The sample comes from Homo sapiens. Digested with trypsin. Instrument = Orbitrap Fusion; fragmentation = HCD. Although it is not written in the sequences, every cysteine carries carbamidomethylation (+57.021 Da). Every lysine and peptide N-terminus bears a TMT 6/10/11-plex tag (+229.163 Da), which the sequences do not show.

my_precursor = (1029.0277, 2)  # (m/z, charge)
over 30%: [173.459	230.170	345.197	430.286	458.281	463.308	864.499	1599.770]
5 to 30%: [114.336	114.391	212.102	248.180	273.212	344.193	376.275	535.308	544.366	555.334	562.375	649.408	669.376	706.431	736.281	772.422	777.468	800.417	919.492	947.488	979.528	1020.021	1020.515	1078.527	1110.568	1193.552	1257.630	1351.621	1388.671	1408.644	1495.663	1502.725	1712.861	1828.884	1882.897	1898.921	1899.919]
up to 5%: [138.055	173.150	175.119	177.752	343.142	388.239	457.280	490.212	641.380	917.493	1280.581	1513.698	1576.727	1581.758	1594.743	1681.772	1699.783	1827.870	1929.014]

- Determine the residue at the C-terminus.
  Lysine, K.

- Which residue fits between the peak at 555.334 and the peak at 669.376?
  The two peaks differ by 114.042; this matches asparagine (N), residue mass 114.043.

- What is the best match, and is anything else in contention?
  - DIPNMFMDSAGSVSK, 99%

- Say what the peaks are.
  212.102,PN internal
230.170,intact tag
343.142,PNM internal
345.197,b(1)
376.275,y(1)
430.286,a(2)
458.281,b(2)
463.308,y(2)
490.212,PNMF internal
544.366,y(3)-H2O
555.334,b(3)
562.375,y(3)
641.380,a(4)
649.408,y(4)
669.376,b(4)
706.431,y(5)
736.281,PNMFMD internal
772.422,a(5)
777.468,y(6)
800.417,b(5)
864.499,y(7)
919.492,a(6)
947.488,b(6)
979.528,y(8)
1020.021,prec-H2O++
1020.515,prec-NH3++
1078.527,b(7)
1110.568,y(9)
1193.552,b(8)
1257.630,y(10)
1280.581,b(9)
1351.621,b(10)
1388.671,y(11)
1408.644,b(11)
1495.663,b(12)
1502.725,y(12)
1576.727,b(13)-H2O
1581.758,y(13)-H2O
1594.743,b(13)
1599.770,y(13)
1681.772,b(14)
1712.861,y(14)

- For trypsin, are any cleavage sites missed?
  No.

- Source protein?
  Erlin-2 (ERLIN2, O94905), residues 300 to 314.